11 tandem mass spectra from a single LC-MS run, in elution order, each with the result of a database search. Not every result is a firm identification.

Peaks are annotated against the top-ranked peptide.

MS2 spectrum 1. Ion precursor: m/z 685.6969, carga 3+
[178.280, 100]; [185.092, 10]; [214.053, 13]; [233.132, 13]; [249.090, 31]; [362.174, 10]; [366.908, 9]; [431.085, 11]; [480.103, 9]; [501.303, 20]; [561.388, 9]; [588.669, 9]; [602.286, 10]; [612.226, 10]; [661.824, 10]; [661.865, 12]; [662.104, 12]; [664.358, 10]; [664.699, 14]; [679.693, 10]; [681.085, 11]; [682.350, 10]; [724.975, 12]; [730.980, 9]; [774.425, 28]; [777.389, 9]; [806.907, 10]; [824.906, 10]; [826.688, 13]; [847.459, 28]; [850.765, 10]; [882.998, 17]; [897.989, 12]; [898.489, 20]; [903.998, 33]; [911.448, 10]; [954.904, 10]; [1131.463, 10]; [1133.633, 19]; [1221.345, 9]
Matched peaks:
m/z 501.303: y5
m/z 1133.633: y11
m/z 847.459: y16^2+
m/z 903.998: y17^2+ +L
m/z 249.090: b2 +TM[Oxidation]
m/z 362.174: b3 +L
m/z 185.092: b2-CH4SO
m/z 679.693: prec-H2O^3+
First choice: TM[Oxidation]LFGPMKPVGLEHPVTGK
Estimated confidence: 60%
Other contenders: other 40%

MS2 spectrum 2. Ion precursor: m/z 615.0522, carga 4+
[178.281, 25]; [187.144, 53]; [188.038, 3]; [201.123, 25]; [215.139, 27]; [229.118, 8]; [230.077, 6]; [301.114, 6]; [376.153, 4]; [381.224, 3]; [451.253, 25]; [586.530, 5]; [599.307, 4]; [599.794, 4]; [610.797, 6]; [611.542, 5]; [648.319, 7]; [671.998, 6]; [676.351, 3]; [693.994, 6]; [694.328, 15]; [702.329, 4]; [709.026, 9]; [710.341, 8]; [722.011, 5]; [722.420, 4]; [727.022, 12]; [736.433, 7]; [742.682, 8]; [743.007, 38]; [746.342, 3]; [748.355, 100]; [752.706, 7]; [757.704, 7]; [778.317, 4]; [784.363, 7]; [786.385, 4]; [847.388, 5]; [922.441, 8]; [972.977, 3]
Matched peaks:
m/z 599.307: y4
m/z 746.342: y5 +M[+15.9949]
m/z 847.388: y6 +T
m/z 922.441: y15^2+
m/z 648.319: y16^3+ +V
m/z 671.998: y17^3+ +A
m/z 710.341: y18^3+ +D
m/z 748.355: y19^3+ +N
m/z 215.139: b2 +TI
m/z 187.144: a2
m/z 610.797: prec-NH3^4+
m/z 201.123: int DL-CO
m/z 229.118: int DL
m/z 230.077: int ND
m/z 301.114: int NDA
First choice: TINDAVADRPDDLTITM[+15.9949]HIC[+71.0371]R
Estimated confidence: 90%
Protein's organism: Bacillus subtilis

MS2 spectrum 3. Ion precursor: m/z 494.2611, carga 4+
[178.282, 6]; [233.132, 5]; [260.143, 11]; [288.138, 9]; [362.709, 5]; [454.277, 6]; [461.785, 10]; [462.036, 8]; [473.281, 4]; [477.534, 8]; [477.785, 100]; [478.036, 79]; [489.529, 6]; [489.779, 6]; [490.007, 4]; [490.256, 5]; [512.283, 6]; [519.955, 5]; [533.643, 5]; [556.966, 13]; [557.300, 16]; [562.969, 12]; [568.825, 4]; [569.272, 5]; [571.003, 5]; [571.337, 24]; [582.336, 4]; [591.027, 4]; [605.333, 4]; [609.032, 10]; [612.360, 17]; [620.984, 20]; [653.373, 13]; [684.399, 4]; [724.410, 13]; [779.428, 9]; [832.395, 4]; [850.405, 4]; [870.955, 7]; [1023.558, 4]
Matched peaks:
m/z 454.277: y4
m/z 582.336: y5 +Q
m/z 653.373: y6 +A
m/z 724.410: y7 +A
m/z 362.709: y7^2+
m/z 1023.558: y10 +GEI
m/z 512.283: y10^2+
m/z 568.825: y11^2+ +L
m/z 779.428: y15^2+
m/z 519.955: y15^3+
m/z 562.969: y16^3+ +E
m/z 620.984: y17^3+ +C[+71.0371]
m/z 288.138: b2 +LC[+71.0371]
m/z 569.272: b10^2+
m/z 260.143: a2
m/z 490.007: prec-NH3^4+
m/z 490.256: prec-NH3^4+ isotope
First choice: LC[+71.0371]EGLNHLGEIAAQHGLK
Estimated confidence: 90%
Protein's organism: Bacillus subtilis

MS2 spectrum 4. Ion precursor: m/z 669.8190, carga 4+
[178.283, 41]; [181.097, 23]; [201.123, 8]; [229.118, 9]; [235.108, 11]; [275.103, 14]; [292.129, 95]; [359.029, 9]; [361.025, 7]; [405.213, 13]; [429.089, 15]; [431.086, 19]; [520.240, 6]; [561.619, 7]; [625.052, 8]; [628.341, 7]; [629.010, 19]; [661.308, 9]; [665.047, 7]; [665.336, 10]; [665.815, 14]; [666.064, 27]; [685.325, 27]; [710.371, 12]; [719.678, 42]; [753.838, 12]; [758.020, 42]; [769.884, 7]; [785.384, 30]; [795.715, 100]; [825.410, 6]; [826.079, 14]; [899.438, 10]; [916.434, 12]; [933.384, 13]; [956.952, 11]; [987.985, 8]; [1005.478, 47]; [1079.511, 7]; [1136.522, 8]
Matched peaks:
m/z 685.325: y13^2+
m/z 785.384: y15^2+ +TV
m/z 561.619: y16^3+ +I
m/z 899.438: y17^2+ +D
m/z 1005.478: y19^2+ +PD
m/z 719.678: y20^3+ +F
m/z 1136.522: y21^2+ +D
m/z 758.020: y21^3+
m/z 795.715: y22^3+ +I
m/z 292.129: b2 +YQ
m/z 405.213: b3 +I
m/z 520.240: b4 +D
m/z 275.103: b2-NH3
m/z 201.123: int TV
m/z 229.118: int ID
First choice: YQIDFPDDITVHSGARPESSGEQK
Estimated confidence: 90%
Chemical formula: C115H174N32O42
Precursor error: +0.2 ppm
Protein's organism: Bacillus subtilis
Residues the ladder does not order: Y1-Q2, P6-D7, T10-V11, H12-K24

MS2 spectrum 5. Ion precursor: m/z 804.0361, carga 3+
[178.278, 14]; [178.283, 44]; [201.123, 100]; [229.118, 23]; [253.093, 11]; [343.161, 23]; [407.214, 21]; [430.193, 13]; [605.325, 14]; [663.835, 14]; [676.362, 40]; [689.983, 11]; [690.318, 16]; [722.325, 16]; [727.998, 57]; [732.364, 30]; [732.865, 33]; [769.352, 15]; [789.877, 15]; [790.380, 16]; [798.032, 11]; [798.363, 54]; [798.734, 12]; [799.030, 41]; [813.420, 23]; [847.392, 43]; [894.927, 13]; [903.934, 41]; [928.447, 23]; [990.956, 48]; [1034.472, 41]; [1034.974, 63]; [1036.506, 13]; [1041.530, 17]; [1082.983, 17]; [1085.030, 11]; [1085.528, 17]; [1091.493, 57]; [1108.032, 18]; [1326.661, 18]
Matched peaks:
m/z 605.325: y5
m/z 676.362: y6 +A
m/z 813.420: y7 +H
m/z 407.214: y7^2+
m/z 928.447: y8 +D
m/z 1041.530: y9 +L
m/z 1326.661: y12 +GEV
m/z 663.835: y12^2+
m/z 732.364: y13^2+ +H
m/z 789.877: y14^2+ +D
m/z 847.392: y15^2+ +D
m/z 903.934: y16^2+ +I
m/z 990.956: y17^2+ +C[+71.0371]
m/z 1034.472: y18^2+ +S
m/z 689.983: y18^3+
m/z 1091.493: y19^2+ +N
m/z 727.998: y19^3+
m/z 229.118: b2 +DI
m/z 343.161: b3 +N
m/z 430.193: b4 +S
m/z 894.927: y16-H2O^2+
m/z 1082.983: y19-NH3^2+
m/z 201.123: a2
m/z 798.032: prec-H2O^3+
m/z 798.363: prec-NH3^3+
m/z 253.093: int DH
m/z 690.318: y18^3+ isotope
m/z 732.865: y13^2+ isotope
m/z 790.380: y14^2+ isotope
m/z 1034.974: y18^2+ isotope
First choice: DINSC[+71.0371]IDDHGEVLDHASETLR
Estimated confidence: 90%
Protein's organism: Bacillus subtilis

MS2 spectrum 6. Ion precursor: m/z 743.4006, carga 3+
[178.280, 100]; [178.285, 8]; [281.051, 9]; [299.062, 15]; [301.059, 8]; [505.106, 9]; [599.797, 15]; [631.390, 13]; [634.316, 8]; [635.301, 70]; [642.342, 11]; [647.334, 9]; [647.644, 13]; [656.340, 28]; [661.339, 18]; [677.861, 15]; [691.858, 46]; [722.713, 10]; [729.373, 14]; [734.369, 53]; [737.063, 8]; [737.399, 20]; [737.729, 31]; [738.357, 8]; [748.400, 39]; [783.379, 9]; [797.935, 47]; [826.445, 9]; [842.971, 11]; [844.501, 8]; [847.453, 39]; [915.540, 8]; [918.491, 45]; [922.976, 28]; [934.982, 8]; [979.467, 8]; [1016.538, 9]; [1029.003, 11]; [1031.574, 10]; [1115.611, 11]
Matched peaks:
m/z 631.390: y5
m/z 844.501: y7 +NV
m/z 915.540: y8 +A
m/z 1115.611: y10 +EA
m/z 842.971: y16^2+
m/z 729.373: b7
m/z 737.399: prec-H2O^3+
m/z 737.729: prec-NH3^3+
First choice: ELDSVGKDVAVEAANVSQIRK
Estimated confidence: 90%
Chemical formula: C94H162N28O34
Precursor error: -0.4 ppm
Protein's organism: Bacillus subtilis
Residues the ladder does not order: E1-V5, G6-K7, D8-V11, E12-A13, N15-V16, S17-K21

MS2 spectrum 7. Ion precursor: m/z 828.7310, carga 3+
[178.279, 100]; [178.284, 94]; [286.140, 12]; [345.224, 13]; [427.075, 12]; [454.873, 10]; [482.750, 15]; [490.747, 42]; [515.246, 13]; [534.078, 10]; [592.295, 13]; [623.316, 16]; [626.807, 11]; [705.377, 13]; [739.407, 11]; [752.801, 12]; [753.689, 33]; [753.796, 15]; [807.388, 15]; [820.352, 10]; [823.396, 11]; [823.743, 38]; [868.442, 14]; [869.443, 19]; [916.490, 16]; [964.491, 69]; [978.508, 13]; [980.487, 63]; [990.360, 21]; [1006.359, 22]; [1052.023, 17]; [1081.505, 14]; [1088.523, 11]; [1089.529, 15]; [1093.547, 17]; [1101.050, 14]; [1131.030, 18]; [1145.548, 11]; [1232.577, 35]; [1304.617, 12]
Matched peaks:
m/z 592.295: y6
m/z 705.377: y7 +I
m/z 868.442: y8 +Y
m/z 1088.523: y10 +GY
m/z 1145.548: y11 +G
m/z 1232.577: y12 +S
m/z 626.807: b12^2+
m/z 1089.529: y10 isotope
First choice: KPIYVSMGSM[Oxidation]AASGGYYISTAADK
Estimated confidence: 55%
Other contenders: KPIYVSM[Oxidation]GSMAASGGYYISTAADK 35%
Protein's organism: Bacillus subtilis

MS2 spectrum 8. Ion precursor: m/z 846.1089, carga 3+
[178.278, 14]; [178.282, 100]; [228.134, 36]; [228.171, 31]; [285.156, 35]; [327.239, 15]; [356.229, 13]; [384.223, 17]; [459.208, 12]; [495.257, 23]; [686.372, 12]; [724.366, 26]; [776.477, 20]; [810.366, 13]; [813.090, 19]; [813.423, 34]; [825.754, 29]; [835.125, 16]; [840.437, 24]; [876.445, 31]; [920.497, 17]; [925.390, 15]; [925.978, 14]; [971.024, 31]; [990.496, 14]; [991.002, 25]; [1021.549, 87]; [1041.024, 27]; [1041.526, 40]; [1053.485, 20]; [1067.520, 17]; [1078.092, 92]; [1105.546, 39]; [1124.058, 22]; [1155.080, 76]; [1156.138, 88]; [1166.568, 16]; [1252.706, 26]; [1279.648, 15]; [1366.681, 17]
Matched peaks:
m/z 495.257: y4
m/z 810.366: y7 +EAD
m/z 925.390: y8 +D
m/z 1053.485: y9 +K
m/z 1166.568: y10 +L
m/z 1279.648: y11 +L
m/z 1366.681: y12 +S
m/z 876.445: y16^2+
m/z 925.978: y17^2+ +V
m/z 990.496: y18^2+ +E
m/z 1041.024: y19^2+ +T
m/z 1105.546: y20^2+ +E
m/z 1155.080: y21^2+ +V
m/z 813.090: y22^3+ +K
m/z 228.171: b2 +VK
m/z 327.239: b3 +V
m/z 686.372: b6 +ETE
m/z 840.437: prec-NH3^3+
m/z 285.156: int ANV
m/z 459.208: int VETE
m/z 813.423: y22^3+ isotope
m/z 991.002: y18^2+ isotope
m/z 1041.526: y19^2+ isotope
First choice: VKVETEVTANVSLLKDEADQGYK
Estimated confidence: 99%
Chemical formula: C110H182N28O40
Precursor error: -0.8 ppm
Protein's organism: Bacillus subtilis
Residues the ladder does not order: T8-V11, E17-D19, Q20-K23

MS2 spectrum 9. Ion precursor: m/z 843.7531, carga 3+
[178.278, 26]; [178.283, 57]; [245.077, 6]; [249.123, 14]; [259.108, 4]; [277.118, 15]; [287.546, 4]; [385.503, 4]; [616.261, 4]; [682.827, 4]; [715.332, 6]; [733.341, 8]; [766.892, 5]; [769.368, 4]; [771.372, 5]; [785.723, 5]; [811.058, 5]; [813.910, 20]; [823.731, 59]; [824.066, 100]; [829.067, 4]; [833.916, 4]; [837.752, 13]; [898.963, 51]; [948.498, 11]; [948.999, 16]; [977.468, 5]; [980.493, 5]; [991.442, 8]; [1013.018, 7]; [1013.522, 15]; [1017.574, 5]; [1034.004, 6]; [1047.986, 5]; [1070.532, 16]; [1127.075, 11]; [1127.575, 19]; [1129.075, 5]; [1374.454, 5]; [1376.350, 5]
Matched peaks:
m/z 813.910: y13^2+
m/z 898.963: y15^2+ +LG
m/z 948.498: y16^2+ +V
m/z 1013.018: y17^2+ +E
m/z 1070.532: y18^2+ +D
m/z 1127.075: y19^2+ +L
m/z 277.118: b2 +EF
m/z 733.341: b6
m/z 259.108: b2-H2O
m/z 616.261: b5-H2O
m/z 715.332: b6-H2O
m/z 249.123: a2
m/z 837.752: prec-H2O^3+
m/z 948.999: y16^2+ isotope
m/z 1013.522: y17^2+ isotope
m/z 1127.575: y19^2+ isotope
First choice: EFLDEVLGPNDDITRFEYTKK
Estimated confidence: 90%
Chemical formula: C114H173N27O38
Precursor error: -2.4 ppm
Protein's organism: Bacillus subtilis
Residues the ladder does not order: E1-F2, L7-G8, P9-K21

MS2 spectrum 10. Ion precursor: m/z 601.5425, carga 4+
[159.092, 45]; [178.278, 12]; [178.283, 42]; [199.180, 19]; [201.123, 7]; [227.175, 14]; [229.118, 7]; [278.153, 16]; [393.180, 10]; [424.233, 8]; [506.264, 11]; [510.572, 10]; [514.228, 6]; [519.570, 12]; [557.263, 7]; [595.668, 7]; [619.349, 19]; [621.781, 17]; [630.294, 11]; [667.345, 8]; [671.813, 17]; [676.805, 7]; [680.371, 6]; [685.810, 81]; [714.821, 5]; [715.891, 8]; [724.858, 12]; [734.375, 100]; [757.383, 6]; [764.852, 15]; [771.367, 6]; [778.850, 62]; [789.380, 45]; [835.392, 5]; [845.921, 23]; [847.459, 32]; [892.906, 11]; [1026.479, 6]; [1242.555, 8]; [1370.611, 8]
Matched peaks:
m/z 278.153: y2 +MK
m/z 393.180: y3 +D
m/z 506.264: y4 +I
m/z 619.349: y5 +L
m/z 734.375: y6 +D
m/z 847.459: y7 +I
m/z 424.233: y7^2+
m/z 1026.479: b9
m/z 1242.555: b11 +TD
m/z 621.781: b11^2+
m/z 1370.611: b12 +Q
m/z 685.810: b12^2+
m/z 778.850: b13^2+ +W
m/z 519.570: b13^3+
m/z 835.392: b14^2+ +I
m/z 557.263: b14^3+
m/z 892.906: b15^2+ +D
m/z 676.805: b12-H2O^2+
m/z 199.180: int LI-CO
m/z 201.123: int VT
m/z 227.175: int LI
m/z 229.118: int ID
m/z 159.092: immonium W
First choice: AFYHDHVGVTDQWIDLIDMK
Estimated confidence: 90%
Chemical formula: C110H159N27O32S
Precursor error: +1.8 ppm
Residues the ladder does not order: A1-V9, T10-D11, M19-K20

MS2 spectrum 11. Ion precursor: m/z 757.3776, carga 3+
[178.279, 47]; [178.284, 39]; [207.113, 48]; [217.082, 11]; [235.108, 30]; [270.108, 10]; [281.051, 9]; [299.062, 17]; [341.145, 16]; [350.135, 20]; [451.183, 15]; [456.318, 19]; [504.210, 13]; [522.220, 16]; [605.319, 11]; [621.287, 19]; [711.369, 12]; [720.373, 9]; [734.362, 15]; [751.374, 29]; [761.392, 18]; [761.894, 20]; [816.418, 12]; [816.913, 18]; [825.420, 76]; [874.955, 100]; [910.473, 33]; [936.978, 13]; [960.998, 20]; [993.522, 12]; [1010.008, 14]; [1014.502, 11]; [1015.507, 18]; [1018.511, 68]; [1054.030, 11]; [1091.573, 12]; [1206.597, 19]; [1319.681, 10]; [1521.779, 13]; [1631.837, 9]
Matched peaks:
m/z 605.319: y5
m/z 734.362: y6 +E
m/z 1091.573: y9 +MLI
m/z 1206.597: y10 +D
m/z 1319.681: y11 +I
m/z 1521.779: y13 +TT
m/z 761.392: y13^2+
m/z 825.420: y14^2+ +Q
m/z 874.955: y15^2+ +V
m/z 910.473: y16^2+ +A
m/z 960.998: y17^2+ +T
m/z 1018.511: y18^2+ +D
m/z 1054.030: y19^2+ +A
m/z 235.108: b2 +YA
m/z 350.135: b3 +D
m/z 451.183: b4 +T
m/z 522.220: b5 +A
m/z 621.287: b6 +V
m/z 1631.837: y14-H2O
m/z 816.418: y14-H2O^2+
m/z 816.913: y14-NH3^2+
m/z 504.210: b5-H2O
m/z 207.113: a2
m/z 751.374: prec-H2O^3+
m/z 217.082: int DT
m/z 761.894: y13^2+ isotope
First choice: YADTAVQTTIDMLIEAGC[+71.0371]RK
Estimated confidence: 90%
Protein's organism: Bacillus subtilis

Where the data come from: Taxon: Bacillus subtilis subsp. subtilis str. 168. Experimental condition: strain: 168; material: cells, soluble proteome; treatment: in-cell crosslinking with DSSO; extract: crosslinked peptides enriched by cation exchange and size exclusion chromatography. The proteins had been digested by trypsin. Acquisition instrument: Orbitrap Fusion Lumos.